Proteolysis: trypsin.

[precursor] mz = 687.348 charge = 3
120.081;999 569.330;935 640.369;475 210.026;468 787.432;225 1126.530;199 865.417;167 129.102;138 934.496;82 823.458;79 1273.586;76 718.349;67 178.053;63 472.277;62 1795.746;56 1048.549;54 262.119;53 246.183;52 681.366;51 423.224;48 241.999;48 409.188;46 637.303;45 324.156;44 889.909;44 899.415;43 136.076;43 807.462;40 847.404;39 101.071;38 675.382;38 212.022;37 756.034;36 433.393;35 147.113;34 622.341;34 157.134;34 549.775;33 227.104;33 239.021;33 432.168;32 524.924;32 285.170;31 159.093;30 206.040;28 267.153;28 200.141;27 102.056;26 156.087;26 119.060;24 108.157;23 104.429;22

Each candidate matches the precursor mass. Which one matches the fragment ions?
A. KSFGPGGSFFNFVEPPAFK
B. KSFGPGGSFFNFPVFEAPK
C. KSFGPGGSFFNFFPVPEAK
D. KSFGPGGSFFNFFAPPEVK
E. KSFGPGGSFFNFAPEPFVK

D, namely KSFGPGGSFFNFFAPPEVK.

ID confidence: high, 99%
Explained peaks: y1 147.113, y2 246.183, y4 472.277, y5 569.330, y5 2+ 285.170, y6 640.369, y7 787.432, y8 934.496, y9 1048.549, b8 718.349, b9 865.417, b11 1126.530, b12 1273.586, b12 2+ 637.303, y1-H2O 129.102, b9-H2O 847.404, b17-NH3 2+ 899.415, int(PE) 227.104, int(FN) 262.119, int(PPE) 324.156, int(FFN) 409.188, int(PPEV) 423.224, immonium E 102.056, immonium F 120.081